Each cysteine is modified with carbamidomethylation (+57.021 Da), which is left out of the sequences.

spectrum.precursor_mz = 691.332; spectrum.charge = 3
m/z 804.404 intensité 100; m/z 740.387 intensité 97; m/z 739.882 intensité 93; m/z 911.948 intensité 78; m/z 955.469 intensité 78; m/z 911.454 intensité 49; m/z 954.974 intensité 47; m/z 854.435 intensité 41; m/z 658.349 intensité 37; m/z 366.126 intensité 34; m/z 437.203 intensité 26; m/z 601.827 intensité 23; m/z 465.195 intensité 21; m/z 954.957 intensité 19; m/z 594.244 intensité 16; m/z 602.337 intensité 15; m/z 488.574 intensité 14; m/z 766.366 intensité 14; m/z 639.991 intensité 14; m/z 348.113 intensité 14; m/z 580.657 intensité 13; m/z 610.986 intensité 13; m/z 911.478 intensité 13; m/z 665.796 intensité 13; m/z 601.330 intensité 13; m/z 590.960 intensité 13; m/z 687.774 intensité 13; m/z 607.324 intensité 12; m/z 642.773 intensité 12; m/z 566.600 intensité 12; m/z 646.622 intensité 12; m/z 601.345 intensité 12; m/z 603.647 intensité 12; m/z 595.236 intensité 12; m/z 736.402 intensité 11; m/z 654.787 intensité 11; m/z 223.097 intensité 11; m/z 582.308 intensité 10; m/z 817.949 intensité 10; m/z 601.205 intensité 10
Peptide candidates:
#1 YSDVEYNPERFPGLVMR, 90%
Calculated monoisotopic mass: 2070.9833 Da | Cleavages seen: 7 of 16 | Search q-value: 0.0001 | Neutral mass: 2070.974 Da | Order taken from the database: P8-R17
Matched peaks:
601.330: y_10²⁺
658.349: y_11²⁺
739.882: y_12²⁺
804.404: y_13²⁺
911.454: y_15²⁺
954.974: y_16²⁺
366.126: b_3
465.195: b_4
594.244: b_5
348.113: b_3-H2O
437.203: a_4
740.387: y_12²⁺ 13C
911.948: y_15²⁺ 13C
955.469: y_16²⁺ 13C

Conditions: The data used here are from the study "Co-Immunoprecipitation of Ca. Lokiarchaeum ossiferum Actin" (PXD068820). The analysed material came from Candidatus Lokiarchaeum ossiferum. Protease used: trypsin. Measurements were performed with timsTOF HT as the instrument.